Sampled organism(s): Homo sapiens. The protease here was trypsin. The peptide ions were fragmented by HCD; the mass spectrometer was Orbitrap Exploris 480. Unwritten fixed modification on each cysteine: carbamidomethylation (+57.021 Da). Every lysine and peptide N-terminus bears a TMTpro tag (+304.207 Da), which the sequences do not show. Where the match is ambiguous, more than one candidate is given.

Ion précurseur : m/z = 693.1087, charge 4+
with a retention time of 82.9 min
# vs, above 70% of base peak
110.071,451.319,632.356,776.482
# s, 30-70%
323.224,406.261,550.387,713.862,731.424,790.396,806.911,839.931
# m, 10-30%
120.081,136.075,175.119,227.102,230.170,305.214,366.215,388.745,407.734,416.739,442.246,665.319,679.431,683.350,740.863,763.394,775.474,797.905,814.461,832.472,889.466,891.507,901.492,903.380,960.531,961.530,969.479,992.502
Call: TPEVTCVVVDVSHEDPEVK with a sodium ion in place of a proton (+21.982 Da); the site is not settled (probable)
Assigned peaks: Imm-H = 110.071, internal-PE = 227.102, intact tag = 305.214, y4²⁺ = 388.745, b1 = 406.261, y1 = 451.319, y2 = 550.387, b3 = 632.356, y3 = 679.431, b4 = 731.424, y10²⁺ = 740.863, y4 = 776.482, y11²⁺ = 790.396, b5-H2O = 814.461, b5 = 832.472, y12²⁺ = 839.931, y13²⁺ = 889.466, y5 = 891.507, y14²⁺ = 969.479, b6 = 992.502